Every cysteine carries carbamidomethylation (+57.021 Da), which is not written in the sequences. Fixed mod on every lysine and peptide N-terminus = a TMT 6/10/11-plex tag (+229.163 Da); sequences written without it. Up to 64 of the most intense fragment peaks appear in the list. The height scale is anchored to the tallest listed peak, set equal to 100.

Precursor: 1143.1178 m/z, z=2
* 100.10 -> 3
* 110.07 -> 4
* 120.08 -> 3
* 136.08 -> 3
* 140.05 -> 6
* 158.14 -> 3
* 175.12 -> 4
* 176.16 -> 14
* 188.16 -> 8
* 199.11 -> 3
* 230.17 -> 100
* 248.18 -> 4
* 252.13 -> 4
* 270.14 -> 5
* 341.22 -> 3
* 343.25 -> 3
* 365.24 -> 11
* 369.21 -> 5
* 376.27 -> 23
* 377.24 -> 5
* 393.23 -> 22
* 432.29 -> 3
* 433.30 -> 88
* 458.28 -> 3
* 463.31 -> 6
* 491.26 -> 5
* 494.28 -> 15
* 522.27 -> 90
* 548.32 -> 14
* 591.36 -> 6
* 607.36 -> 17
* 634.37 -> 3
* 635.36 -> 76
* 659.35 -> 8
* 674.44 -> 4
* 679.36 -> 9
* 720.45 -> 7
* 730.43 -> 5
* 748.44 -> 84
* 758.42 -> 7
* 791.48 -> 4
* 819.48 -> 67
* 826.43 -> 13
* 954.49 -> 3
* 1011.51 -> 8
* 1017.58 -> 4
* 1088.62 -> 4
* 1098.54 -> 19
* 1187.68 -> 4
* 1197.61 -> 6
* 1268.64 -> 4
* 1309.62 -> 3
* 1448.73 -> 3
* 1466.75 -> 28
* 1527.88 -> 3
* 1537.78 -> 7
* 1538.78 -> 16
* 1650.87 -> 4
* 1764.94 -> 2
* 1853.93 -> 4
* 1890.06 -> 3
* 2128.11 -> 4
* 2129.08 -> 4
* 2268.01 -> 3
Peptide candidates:
  YQ[+0.9840]ILAPTAVSGQFMDGK: 99%
Modified residues: deamidation on Q2; Elemental formula: C98[13C]8H167N21[15N]2O30S; Backbone bonds with an ion: 15 of 16; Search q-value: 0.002; Protein match: Myosin motor domain-containing protein (NEMVEDRAFT_v1g60683, A7RUF8); Location: 5-21; Protein's organism: Nematostella vectensis; Neutral mass: 2284.221 Da; Residues whose order the peaks leave open: P6-T7
What each peak is: 230.17 is cleaved tag | 522.27 is b2 | 433.30 is y2 | 748.44 is b4 | 635.36 is b3 | 819.48 is b5 | 1466.75 is y12 | 376.27 is y1 | 393.23 is b1 | 1098.54 is y8 | 607.36 is a3 | 494.28 is a2 | 548.32 is y3 | 826.43 is y5 | 365.24 is a1 | 679.36 is y4 | 1011.51 is y7 | 720.45 is a4 | 1537.78 is y13 | 1197.61 is y9 | 369.21 is int. PTAV | 270.14 is int. APT | 730.43 is b4-H2O | 1268.64 is y10 | 1017.58 is b7 | 252.13 is int. APT-H2O | 791.48 is a5 | 1187.68 is b9 | 1088.62 is b8 | 1650.87 is y14 | 199.11 is int. PT | 120.08 is imm(F) | 136.08 is imm(Y) | 954.49 is y6 | 1448.73 is y12-H2O

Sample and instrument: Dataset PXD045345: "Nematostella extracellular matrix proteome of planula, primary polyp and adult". In terms of species, the sample is from Nematostella vectensis. Digestion: trypsin. Spectra from Q Exactive.